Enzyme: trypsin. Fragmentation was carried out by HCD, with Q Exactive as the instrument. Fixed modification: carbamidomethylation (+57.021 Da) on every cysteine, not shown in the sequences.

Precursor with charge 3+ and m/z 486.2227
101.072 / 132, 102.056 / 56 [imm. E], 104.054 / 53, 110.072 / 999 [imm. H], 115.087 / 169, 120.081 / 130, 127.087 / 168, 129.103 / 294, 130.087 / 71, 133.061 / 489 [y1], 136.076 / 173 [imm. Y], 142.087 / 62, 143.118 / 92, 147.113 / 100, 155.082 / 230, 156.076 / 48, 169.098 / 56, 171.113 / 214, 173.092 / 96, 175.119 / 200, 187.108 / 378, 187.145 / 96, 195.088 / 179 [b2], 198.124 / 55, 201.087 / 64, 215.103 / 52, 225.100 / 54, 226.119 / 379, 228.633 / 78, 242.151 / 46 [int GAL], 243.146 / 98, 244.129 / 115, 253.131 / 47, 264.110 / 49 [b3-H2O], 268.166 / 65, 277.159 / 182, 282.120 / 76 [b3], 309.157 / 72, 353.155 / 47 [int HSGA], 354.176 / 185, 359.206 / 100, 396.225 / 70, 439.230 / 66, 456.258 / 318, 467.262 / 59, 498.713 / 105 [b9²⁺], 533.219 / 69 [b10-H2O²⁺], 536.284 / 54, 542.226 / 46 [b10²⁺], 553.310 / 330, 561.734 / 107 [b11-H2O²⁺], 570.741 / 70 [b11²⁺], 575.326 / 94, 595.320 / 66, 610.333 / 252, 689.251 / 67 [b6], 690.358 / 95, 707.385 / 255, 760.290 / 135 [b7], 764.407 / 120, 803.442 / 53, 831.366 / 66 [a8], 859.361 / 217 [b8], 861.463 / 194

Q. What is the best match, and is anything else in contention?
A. HGSYEDAVHSGALN (secure, 99%)